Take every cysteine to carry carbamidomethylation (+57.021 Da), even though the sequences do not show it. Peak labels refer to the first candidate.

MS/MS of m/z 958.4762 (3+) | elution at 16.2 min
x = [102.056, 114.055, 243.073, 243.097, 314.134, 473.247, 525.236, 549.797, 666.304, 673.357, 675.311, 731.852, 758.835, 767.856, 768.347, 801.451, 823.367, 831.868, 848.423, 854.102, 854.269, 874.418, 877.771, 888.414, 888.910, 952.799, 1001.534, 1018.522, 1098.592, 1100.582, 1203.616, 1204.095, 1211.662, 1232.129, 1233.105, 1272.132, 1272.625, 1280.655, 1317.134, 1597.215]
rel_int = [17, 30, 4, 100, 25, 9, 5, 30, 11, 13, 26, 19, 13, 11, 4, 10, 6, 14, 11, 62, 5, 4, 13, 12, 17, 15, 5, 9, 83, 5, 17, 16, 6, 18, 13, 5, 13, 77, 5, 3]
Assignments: y_5 at 473.247, y_7 +TV at 673.357, y_8 +K at 801.451, y_10 +AE at 1001.534, y_11 +P at 1098.592, y_11++ at 549.797, y_12 +L at 1211.662, y_20++ at 1018.522, y_24++ at 1203.616, y_25++ +G at 1232.129, y_26++ +P at 1280.655, y_26+++ at 854.102, y_27+++ +A at 877.771, b_1 +(+42.01)-A at 114.055, b_2 +E at 243.097, b_3 +A at 314.134, b_16++ at 767.856, b_17++ +Q at 831.868, b_18++ +L at 888.414, y_26-NH3++ at 1272.132, b_16-H2O++ at 758.835, b_17-NH3++ at 823.367, p-NH3+++ at 952.799, E immonium at 102.056, b_18++ iso1 at 888.910, y_26-NH3++ iso1 at 1272.625
Sequence: (+42.01)-AEAPGPSGESRGHSATQLPAEKTVGGPSR (90%)
Mods: acetylation on the N-terminus; Chemical formula: C119H193N39O44; Monoisotopic mass: 2872.4064 Da; Error: +0.1 ppm; Protein match: Testis-specific H1 histone (H1-7, Q75WM6); Neutral mass: 2872.407 Da; Order not shown by the fragments: P6-E9, S10-T16, A20-E21, T23-V24, G25-R29

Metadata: Sample origin: Homo sapiens. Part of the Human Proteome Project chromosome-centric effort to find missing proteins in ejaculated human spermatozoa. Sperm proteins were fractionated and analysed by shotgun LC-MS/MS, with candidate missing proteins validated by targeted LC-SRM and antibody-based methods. Sample details: material: ejaculated spermatozoa. Fragmentation = HCD.